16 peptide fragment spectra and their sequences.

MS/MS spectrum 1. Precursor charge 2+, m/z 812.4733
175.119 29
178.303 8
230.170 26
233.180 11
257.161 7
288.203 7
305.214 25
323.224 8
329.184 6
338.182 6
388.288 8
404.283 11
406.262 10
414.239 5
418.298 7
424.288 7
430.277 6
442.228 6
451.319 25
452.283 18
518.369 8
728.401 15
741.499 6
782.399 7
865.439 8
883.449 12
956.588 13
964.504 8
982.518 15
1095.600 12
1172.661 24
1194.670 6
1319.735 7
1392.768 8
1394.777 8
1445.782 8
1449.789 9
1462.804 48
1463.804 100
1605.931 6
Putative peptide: (+304.21)-FSENTVIVGVVR
How sure: 0.99
Chemical formula: C67[13C]7H123N17[15N]2O21 | Calculated monoisotopic mass: 1622.9316 Da | Error: +0.2 ppm | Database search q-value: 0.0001 | Stretches of unproven order: S2-E3, G9-V11
Fragment ions: y1 = 175.12; y2-NH3 = 257.16; whole tag = 305.21; a1 = 424.29; y4 = 430.28; b1 = 452.28; y7 = 741.50; b4 = 782.40; b5-H2O = 865.44; b5 = 883.45; y9 = 956.59; b6-H2O = 964.50; b6 = 982.52; b7 = 1095.60; y11 = 1172.66; b8 = 1194.67

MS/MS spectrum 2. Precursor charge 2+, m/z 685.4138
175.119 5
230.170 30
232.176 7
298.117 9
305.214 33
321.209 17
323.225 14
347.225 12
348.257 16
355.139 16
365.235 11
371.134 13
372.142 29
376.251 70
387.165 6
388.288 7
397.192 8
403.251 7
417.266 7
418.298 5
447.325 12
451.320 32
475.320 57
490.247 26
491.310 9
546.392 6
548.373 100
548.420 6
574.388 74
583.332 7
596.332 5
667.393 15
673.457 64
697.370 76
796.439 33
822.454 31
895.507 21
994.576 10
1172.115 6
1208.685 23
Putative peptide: [+304.2071]-AVVVC[+45.9877]PK[+304.2071]
How sure: 0.90
Fragment ions: whole tag = 305.21; a1 = 348.26; b1 = 376.25; a2 = 447.33; y1 = 451.32; b2 = 475.32; a3 = 546.39; y2 = 548.37; b3 = 574.39; b4 = 673.46; y3 = 697.37; y4 = 796.44; b5 = 822.45; y5 = 895.51; y6 = 994.58

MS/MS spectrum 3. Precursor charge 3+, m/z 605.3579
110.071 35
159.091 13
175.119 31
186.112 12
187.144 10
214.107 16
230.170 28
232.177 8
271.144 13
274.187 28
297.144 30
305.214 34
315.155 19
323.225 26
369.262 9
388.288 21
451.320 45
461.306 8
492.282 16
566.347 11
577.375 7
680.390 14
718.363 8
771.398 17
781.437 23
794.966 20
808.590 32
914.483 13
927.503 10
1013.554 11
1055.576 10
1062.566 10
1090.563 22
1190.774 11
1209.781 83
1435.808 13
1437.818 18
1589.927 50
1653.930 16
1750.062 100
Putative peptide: (+304.21)-K(+304.21)VM(+15.99)LASWAQR
How sure: 0.90
Chemical formula: C69[13C]14H138N18[15N]4O20S | Calculated monoisotopic mass: 1813.0530 Da | Error: -0.6 ppm | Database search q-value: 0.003 | Stretches of unproven order: V2-L4, A5-Q9
Fragment ions: W immonium = 159.09; y1 = 175.12; whole tag = 305.21; b1++ = 369.26; y6 = 718.36; a2 = 808.59; y8-CH4SO = 914.48; y9-CH4SO = 1013.55; b6-CH4SO = 1190.77

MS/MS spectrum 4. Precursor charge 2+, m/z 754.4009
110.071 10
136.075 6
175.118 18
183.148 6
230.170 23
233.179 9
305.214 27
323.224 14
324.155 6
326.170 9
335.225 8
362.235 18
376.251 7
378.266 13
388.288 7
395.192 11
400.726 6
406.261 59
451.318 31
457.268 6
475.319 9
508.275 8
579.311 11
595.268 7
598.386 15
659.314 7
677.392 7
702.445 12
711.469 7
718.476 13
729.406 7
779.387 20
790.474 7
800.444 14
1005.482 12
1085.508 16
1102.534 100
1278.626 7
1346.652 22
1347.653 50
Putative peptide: [+304.2071]-TPPEAIALC[+45.9877]SR
How sure: 0.90
Fragment ions: y1 = 175.12; whole tag = 305.21; internal-PPE = 324.16; a1 = 378.27; internal-PPEA = 395.19; b1 = 406.26; a2 = 475.32; internal-PPEAI = 508.28; internal-PPEAIA = 579.31; y5 = 595.27; b4 = 729.41; y7 = 779.39; b5 = 800.44; y9 = 1005.48; y10-NH3 = 1085.51; y10 = 1102.53

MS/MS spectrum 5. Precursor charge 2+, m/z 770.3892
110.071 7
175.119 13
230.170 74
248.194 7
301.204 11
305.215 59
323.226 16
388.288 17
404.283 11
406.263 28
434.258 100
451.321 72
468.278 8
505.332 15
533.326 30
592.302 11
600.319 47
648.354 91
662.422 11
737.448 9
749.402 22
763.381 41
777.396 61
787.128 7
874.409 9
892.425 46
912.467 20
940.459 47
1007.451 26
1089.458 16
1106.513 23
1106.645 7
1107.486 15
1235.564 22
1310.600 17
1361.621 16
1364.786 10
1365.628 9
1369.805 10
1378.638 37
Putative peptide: [+304.2071]-EVDEYC[+45.9877]K[+304.2071]
How sure: 0.90
Fragment ions: whole tag = 305.22; a1 = 406.26; b1 = 434.26; y1 = 451.32; a2 = 505.33; b2 = 533.33; y2 = 600.32; b3 = 648.35; a4 = 749.40; y3 = 763.38; b4 = 777.40; y4-H2O = 874.41; y4 = 892.43; a5 = 912.47; b5 = 940.46; y5 = 1007.45; b6 = 1089.46; y6 = 1106.51

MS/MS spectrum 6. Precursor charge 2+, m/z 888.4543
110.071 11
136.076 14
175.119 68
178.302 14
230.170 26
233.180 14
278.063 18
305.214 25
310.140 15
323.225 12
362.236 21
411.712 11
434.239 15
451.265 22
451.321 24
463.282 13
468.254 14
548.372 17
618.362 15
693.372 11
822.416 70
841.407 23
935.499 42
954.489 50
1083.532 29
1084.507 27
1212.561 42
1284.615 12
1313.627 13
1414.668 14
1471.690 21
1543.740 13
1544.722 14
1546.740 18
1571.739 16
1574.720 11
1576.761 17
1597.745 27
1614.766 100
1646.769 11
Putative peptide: [+304.2071]-GTTEEIC[+45.9877]QIYLR
How sure: 0.90
Fragment ions: Y immonium = 136.08; y1 = 175.12; internal-C[+45.9877]Q = 278.06; whole tag = 305.21; b1 = 362.24; y3-NH3 = 434.24; y3 = 451.27; b2 = 463.28; b4 = 693.37; b5 = 822.42; y6 = 841.41; b6 = 935.50; y7 = 954.49; y8 = 1083.53; b8 = 1212.56; y10 = 1313.63; y11 = 1414.67

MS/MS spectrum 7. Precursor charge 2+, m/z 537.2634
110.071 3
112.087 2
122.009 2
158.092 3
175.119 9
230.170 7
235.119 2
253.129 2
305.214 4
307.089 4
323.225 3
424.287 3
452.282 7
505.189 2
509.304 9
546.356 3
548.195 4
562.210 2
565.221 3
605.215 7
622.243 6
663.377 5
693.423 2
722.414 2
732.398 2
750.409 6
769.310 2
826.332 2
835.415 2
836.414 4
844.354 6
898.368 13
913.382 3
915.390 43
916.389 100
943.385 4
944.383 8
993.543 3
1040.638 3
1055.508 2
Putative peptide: [+304.2071]-FGPGSC[+45.9877]R
How sure: 0.90
Fragment ions: R-NH3 immonium = 112.09; y1-NH3 = 158.09; y1 = 175.12; whole tag = 305.21; y2-NH3 = 307.09; a1 = 424.29; b1 = 452.28; b2 = 509.30; y5-NH3 = 548.20; y5 = 565.22; y6-NH3 = 605.22; y6 = 622.24; b4 = 663.38; a5 = 722.41; b5-H2O = 732.40; b5 = 750.41

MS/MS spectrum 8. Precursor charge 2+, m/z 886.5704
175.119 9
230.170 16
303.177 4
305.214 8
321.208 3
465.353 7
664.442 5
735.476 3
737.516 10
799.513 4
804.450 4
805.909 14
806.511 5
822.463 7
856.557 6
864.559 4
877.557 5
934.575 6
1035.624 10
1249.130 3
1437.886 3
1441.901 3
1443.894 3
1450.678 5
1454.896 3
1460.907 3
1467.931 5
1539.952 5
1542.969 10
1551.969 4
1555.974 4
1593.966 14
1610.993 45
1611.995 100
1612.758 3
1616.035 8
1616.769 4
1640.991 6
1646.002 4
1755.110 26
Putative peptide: (+304.21)-K(+304.21)TGAAAGK(+304.21)R
How sure: 0.90
Chemical formula: C59[13C]21H141N17[15N]6O20 | Calculated monoisotopic mass: 1771.1250 Da | Error: +0.7 ppm | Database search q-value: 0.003 | Stretches of unproven order: G7-K8
Fragment ions: y1 = 175.12; whole tag = 305.21; y3 = 664.44; y4 = 735.48; b1 = 737.52; b8++ = 799.51; y5 = 806.51; y6 = 877.56; y7 = 934.58; y8 = 1035.62

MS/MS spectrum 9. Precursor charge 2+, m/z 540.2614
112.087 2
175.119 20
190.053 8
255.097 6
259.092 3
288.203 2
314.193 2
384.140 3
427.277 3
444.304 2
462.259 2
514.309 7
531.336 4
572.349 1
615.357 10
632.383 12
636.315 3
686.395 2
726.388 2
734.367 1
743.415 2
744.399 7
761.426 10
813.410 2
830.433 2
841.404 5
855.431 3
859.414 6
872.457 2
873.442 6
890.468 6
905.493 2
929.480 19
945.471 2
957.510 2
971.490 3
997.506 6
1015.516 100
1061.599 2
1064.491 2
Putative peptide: (+42.01)-M(+15.99)EETSLRR
How sure: 0.99
Chemical formula: C42H74N14O17S | Calculated monoisotopic mass: 1078.5077 Da | Error: +0.5 ppm | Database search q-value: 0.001 | Stretches of unproven order: L6-R7
Fragment ions: R-NH3 immonium = 112.09; y1 = 175.12; b1 = 190.05; b2-CH4SO = 255.10; y2-NH3 = 314.19; b3-CH4SO = 384.14; y3-NH3 = 427.28; y3 = 444.30; y4-NH3 = 514.31; y4 = 531.34; y5-NH3 = 615.36; y5 = 632.38; y6-H2O = 743.42; y6-NH3 = 744.40; y6 = 761.43; b7-CH4SO = 841.40; y7-H2O = 872.46; y7-NH3 = 873.44; y7 = 890.47

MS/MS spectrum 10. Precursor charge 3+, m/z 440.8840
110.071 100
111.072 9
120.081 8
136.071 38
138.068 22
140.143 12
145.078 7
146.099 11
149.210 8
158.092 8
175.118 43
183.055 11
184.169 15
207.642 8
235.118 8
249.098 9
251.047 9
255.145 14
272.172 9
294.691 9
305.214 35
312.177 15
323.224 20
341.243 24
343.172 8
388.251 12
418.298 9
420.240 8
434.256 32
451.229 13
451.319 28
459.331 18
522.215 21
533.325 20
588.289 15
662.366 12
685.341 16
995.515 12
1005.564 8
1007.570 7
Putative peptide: [+304.2071]-EVEHTC[+45.9877]PR
How sure: 0.90
Fragment ions: H immonium = 110.07; y1-NH3 = 158.09; y1 = 175.12; y2-NH3 = 255.15; y2 = 272.17; whole tag = 305.21; b1 = 434.26; y4 = 522.22; b2 = 533.33; b3 = 662.37

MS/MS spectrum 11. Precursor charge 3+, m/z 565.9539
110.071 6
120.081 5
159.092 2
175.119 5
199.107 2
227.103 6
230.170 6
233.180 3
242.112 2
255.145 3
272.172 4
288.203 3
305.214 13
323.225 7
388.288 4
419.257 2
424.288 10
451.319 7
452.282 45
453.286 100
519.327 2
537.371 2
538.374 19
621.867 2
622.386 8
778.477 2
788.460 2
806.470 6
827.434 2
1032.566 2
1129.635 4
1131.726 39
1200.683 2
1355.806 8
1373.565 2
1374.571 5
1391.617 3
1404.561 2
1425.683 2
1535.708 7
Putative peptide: [+304.2071]-C[+45.9877]QNC[+45.9877]FK[+304.2071]PR
How sure: 0.90
Fragment ions: F immonium = 120.08; y1 = 175.12; y2-NH3 = 255.15; y2 = 272.17; whole tag = 305.21

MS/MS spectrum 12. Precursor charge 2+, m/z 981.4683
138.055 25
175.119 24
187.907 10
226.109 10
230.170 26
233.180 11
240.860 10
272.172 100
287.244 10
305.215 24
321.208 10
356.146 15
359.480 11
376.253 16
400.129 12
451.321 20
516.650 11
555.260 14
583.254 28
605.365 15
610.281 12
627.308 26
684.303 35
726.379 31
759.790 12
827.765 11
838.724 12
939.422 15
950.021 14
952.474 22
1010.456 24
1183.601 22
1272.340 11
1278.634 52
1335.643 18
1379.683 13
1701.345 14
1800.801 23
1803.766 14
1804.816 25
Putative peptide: [+304.2071]-C[+45.9877]ETPSAAPEVPEEPR
How sure: 0.90
Fragment ions: y1 = 175.12; y2 = 272.17; whole tag = 305.22; internal-PEE = 356.15; a2 = 555.26; b2 = 583.25; y5-NH3 = 610.28; y5 = 627.31; b3 = 684.30; y6 = 726.38; b6 = 939.42; y8 = 952.47; b7 = 1010.46; y12 = 1278.63; y13 = 1379.68

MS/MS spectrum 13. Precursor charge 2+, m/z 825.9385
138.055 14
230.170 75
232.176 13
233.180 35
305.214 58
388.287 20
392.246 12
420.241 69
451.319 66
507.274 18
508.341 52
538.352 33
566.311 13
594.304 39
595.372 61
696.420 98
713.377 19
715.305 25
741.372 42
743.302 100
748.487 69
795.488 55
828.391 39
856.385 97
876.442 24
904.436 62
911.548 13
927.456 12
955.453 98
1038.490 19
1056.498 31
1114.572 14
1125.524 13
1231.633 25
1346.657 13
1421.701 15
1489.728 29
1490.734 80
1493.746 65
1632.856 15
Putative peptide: [+304.2071]-DSSC[+45.9877]IVTSGK[+304.2071]
How sure: 0.90
Fragment ions: whole tag = 305.21; a1 = 392.25; b1 = 420.24; y1 = 451.32; b2 = 507.27; y2 = 508.34; a3 = 566.31; b3 = 594.30; y3 = 595.37; y4 = 696.42; a4 = 715.31; b4 = 743.30; y5 = 795.49; a5 = 828.39; b5 = 856.39; a6 = 927.46; b6 = 955.45; b7-H2O = 1038.49; b7 = 1056.50; b8-H2O = 1125.52; y9 = 1231.63

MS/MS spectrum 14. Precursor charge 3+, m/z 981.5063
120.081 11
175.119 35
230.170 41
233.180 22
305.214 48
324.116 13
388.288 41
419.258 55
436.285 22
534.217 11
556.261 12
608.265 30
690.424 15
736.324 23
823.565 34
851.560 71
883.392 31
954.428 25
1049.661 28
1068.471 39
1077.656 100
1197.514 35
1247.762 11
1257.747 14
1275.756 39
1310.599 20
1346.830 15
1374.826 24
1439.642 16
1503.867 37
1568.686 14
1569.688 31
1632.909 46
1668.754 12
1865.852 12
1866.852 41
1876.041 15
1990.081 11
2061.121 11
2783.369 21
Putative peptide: [+304.2071]-NK[+304.2071]PEPTVEEIENAFQGNLC[+45.9877]R
How sure: 0.90
Fragment ions: F immonium = 120.08; y1 = 175.12; whole tag = 305.21; y2 = 324.12; b1 = 419.26; y4-NH3 = 534.22; internal-PTVEE = 556.26; y5 = 608.27; y6 = 736.32; a2 = 823.57; b2 = 851.56; y7 = 883.39; y8 = 954.43; a4 = 1049.66; y9 = 1068.47; b4 = 1077.66; y10 = 1197.51; a6 = 1247.76; b6-H2O = 1257.75; b6 = 1275.76; y11 = 1310.60; a7 = 1346.83; b7 = 1374.83; y12 = 1439.64; b8 = 1503.87; y13 = 1568.69; b9 = 1632.91; y16 = 1865.85

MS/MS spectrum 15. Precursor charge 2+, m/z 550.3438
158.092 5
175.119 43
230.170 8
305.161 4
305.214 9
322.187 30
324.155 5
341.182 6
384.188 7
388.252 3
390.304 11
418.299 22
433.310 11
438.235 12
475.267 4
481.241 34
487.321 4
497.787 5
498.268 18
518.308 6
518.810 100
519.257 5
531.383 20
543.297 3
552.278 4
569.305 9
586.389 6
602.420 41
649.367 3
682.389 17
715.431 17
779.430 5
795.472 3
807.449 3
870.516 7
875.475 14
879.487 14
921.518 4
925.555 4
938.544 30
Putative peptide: (+304.21)-IIAPPER
How sure: 0.95
Chemical formula: C44[13C]7H87N11[15N]2O13 | Calculated monoisotopic mass: 1098.6722 Da | Error: +0.8 ppm | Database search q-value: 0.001 | Stretches of unproven order: P4-E6
Fragment ions: y1-NH3 = 158.09; y1 = 175.12; whole tag = 305.21; internal-PPE = 324.16; y3-NH3 = 384.19; a1 = 390.30; b1 = 418.30; y4-NH3 = 481.24; y4 = 498.27; b2 = 531.38; y5-NH3 = 552.28; y5 = 569.31; b3 = 602.42; y6 = 682.39

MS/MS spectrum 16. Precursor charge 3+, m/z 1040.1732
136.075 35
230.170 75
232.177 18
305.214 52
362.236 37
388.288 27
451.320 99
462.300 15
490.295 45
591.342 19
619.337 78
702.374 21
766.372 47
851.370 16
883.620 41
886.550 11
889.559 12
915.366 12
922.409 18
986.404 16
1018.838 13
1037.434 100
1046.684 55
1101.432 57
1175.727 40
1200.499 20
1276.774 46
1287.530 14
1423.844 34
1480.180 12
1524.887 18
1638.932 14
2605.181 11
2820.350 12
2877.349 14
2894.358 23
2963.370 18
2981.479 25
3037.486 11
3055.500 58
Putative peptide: [+304.2071]-GQEM[+15.9949]C[+45.9877]ADYSENTFTEYK[+304.2071]K[+304.2071]
How sure: 0.90
Fragment ions: Y immonium = 136.08; whole tag = 305.21; b1 = 362.24; y1 = 451.32; a2 = 462.30; b2 = 490.30; a3 = 591.34; b3 = 619.34; b4-CH4SO = 702.37; b4 = 766.37; b5-CH4SO = 851.37; y2 = 883.62; b5 = 915.37; b6-CH4SO = 922.41; b6 = 986.40; p-CH4SO+++ = 1018.84; b7-CH4SO = 1037.43; y3 = 1046.68; b7 = 1101.43; y4 = 1175.73; b8-CH4SO = 1200.50; y5 = 1276.77; b9-CH4SO = 1287.53; y6 = 1423.84; y7 = 1524.89; y8 = 1638.93

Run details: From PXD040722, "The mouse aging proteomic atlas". The specimen is from Mus musculus. Tissue pulverised in liquid nitrogen; whole-tissue lysate in Laemmli buffer or low-soluble fraction after SDS/water washes; S-Trap trypsin digestion, TMT16plex labelling, high-pH RP fractionation; nano-LC C18 on Orbitrap Fusion Lumos, positive DDA. Peptides were produced with trypsin as the protease. Recorded on Orbitrap Fusion Lumos.